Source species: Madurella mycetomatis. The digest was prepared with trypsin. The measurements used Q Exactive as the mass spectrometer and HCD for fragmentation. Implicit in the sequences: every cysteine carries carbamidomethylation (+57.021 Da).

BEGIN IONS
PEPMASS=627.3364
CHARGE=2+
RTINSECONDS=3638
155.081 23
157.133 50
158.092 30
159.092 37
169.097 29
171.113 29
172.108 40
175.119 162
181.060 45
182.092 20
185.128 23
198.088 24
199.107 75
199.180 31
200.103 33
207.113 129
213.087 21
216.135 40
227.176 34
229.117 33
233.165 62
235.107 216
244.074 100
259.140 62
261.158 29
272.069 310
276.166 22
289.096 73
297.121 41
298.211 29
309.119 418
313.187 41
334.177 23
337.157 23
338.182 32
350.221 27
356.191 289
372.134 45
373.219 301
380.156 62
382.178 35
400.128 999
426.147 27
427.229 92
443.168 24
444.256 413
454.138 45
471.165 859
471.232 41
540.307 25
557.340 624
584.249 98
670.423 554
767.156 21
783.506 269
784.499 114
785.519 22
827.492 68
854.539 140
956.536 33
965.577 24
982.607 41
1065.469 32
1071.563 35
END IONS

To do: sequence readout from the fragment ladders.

The 2+ precursor ion, m/z 627.3364, has neutral mass 1252.658 Da.

The y series goes from the C-terminus, and its starting value is water plus a proton (19.018):
y1 175.119: +156.101 = R
y2 276.166: +101.047 = T
y3 373.219: +97.053 = P
y4 444.256: +71.037 = A
y5 557.340: +113.084 = L/I
y6 670.423: +113.083 = L/I
y7 783.506: +113.083 = L/I
y8 854.539: +71.033 = A
y9 982.607: +128.068 = Q
Whole peptide (MH+) minus the last y ion: 271.06 = residues left unassigned

Beginning at a proton (1.007), read the b ions from the N-terminus:
b 272.069: +271.062 = residues left unassigned
b 400.128: +128.059 = Q
b 471.165: +71.037 = A
b 584.249: +113.084 = L/I

Partial sequence: [gap 271.062]QALLLAPTR. Any L could be I.

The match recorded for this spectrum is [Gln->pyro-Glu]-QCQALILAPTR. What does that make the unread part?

The gap of 271.062 is [Gln->pyro-Glu]-QC[Carbamidomethyl], calculated 271.063.
The peptide's calculated mass is 1252.660 Da.

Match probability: 0.99
Peak identities:
m/z 157.133: int AL-CO
m/z 158.092: y1-NH3
m/z 169.097: int AP
m/z 171.113: int PT-CO
m/z 172.108: int QA-CO
m/z 175.119: y1
m/z 185.128: int AL
m/z 199.107: int PT
m/z 199.180: int LI-CO
m/z 200.103: int QA
m/z 227.176: int LI
m/z 244.074: a2
m/z 259.140: y2-NH3
m/z 272.069: b2
m/z 276.166: y2
m/z 289.096: int CQ
m/z 298.211: int ALI
m/z 313.187: int QAL
m/z 356.191: y3-NH3
m/z 372.134: a3
m/z 373.219: y3
m/z 400.128: b3
m/z 427.229: y4-NH3
m/z 443.168: a4
m/z 444.256: y4
m/z 454.138: b4-NH3
m/z 471.165: b4
m/z 557.340: y5
m/z 584.249: b5
m/z 670.423: y6
m/z 783.506: y7
m/z 854.539: y8
m/z 965.577: y9-NH3
m/z 982.607: y9